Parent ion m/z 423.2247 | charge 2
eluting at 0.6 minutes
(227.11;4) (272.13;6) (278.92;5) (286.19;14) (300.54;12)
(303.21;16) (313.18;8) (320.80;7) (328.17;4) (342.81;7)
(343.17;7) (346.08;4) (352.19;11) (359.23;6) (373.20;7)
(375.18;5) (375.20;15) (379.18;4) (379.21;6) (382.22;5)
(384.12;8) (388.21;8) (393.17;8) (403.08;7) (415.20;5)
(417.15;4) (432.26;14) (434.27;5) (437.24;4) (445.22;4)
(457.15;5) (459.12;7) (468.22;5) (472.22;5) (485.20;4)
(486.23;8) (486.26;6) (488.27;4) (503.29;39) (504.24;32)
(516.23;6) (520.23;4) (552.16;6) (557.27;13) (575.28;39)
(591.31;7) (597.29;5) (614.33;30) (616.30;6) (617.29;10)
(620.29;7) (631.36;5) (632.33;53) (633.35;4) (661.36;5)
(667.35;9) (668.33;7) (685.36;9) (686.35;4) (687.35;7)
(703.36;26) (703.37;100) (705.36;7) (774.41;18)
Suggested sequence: AAAEAERK
Confidence in the match: 0.99
Not ruled out: none close
Mods: none | Monoisotopic mass: 844.4403 Da | Precursor mass error: -6.4 ppm | Cleavages seen: 6 of 7 | Protein match: site-specific DNA-methyltransferase (adenine-specific) (CCNA_00869, A0A0H3C6H9) | Residues: 344-351
Fragment matches: y2 (303.21), y3 (432.26), y4 (503.29), y5 (632.33), y6 (703.37), y6²⁺ (352.19), y7 (774.41), b4 (343.17), y2-NH3 (286.19), y4-NH3 (486.26), y5-H2O (614.33), y6-H2O (685.36), y6-NH3 (686.35), internal AAE (272.13), internal EAER (486.23)

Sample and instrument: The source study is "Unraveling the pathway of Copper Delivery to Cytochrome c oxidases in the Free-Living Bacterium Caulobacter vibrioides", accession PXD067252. Taxonomy: Caulobacter vibrioides NA1000. Recorded for this sample: strain: NA1000; material: whole cells. The protease here was trypsin. Instrument used: timsTOF Pro.